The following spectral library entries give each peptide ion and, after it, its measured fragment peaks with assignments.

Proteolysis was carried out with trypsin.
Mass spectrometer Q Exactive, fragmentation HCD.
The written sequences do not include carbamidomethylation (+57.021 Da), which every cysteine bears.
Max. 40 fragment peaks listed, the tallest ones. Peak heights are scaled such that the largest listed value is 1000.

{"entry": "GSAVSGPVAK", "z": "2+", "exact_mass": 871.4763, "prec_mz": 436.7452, "productMz": [70.066, 72.081, 74.061, 84.045, 84.081, 86.097, 92.051, 98.985, 102.055, 120.081, 129.102, 130.086, 136.075, 143.118, 147.113, 153.066, 157.133, 171.112, 175.119, 178.053, 198.087, 200.139, 204.134, 210.025, 216.098, 218.151, 226.020, 251.089, 275.170, 287.171, 303.214, 341.183, 427.735, 461.235, 471.291, 543.324, 558.323, 657.393, 689.328, 728.427], "I": [198, 1000, 145, 185, 337, 474, 86, 233, 101, 125, 411, 102, 211, 192, 176, 100, 177, 128, 375, 796, 555, 260, 105, 440, 224, 131, 113, 112, 119, 115, 97, 104, 86, 146, 189, 102, 889, 208, 85, 174], "label": ["imm(P)", "imm(V)", "", "", "imm(K-NH3)", "", "", "", "", "", "y1-H2O", "y1-NH3", "", "int. AV-CO", "y1", "", "", "int. AV", "", "", "b3-H2O", "y2-H2O", "", "", "b3", "y2", "", "", "", "", "", "int. VSGP", "precursor-H2O++", "", "y5", "", "y6", "y7", "", "y8"]}
Confidence: secure, 99%